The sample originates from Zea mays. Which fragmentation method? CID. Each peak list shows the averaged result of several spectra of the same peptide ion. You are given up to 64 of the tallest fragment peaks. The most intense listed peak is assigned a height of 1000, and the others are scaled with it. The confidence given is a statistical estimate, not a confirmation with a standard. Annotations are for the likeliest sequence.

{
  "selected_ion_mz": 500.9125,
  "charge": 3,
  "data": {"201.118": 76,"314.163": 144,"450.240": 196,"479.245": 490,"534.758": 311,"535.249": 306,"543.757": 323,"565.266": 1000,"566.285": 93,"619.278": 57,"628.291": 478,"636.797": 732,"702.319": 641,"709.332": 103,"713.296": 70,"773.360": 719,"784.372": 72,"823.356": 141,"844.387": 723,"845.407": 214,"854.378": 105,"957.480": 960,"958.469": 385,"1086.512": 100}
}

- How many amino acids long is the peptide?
  The peptide has 13 residues.

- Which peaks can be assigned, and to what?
  a2 201.118; ELA internal 314.163; y4 450.240; y9^2+ 479.245; y10-18^2+ 534.758; y10-17^2+ 535.249; y10^2+ 543.757; y5 565.266; y11-17^2+ 628.291; y11^2+ 636.797; y6 702.319; y7 773.360; y8 844.387; y9 957.480; y9 iso1 958.469; y10 1086.512

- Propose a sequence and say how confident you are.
  1. DIWELAAHDAGFR	99%

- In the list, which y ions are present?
  y4, y5, y6, y7, y8, y9, y10 and y11.

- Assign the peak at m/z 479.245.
  The peak at m/z 479.245 comes from y9^2+, that is, the last 9 residues (LAAHDAGFR), charge 2+.

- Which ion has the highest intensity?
  The peak at m/z 565.266 is y5: the last 5 residues (DAGFR), charge 1+.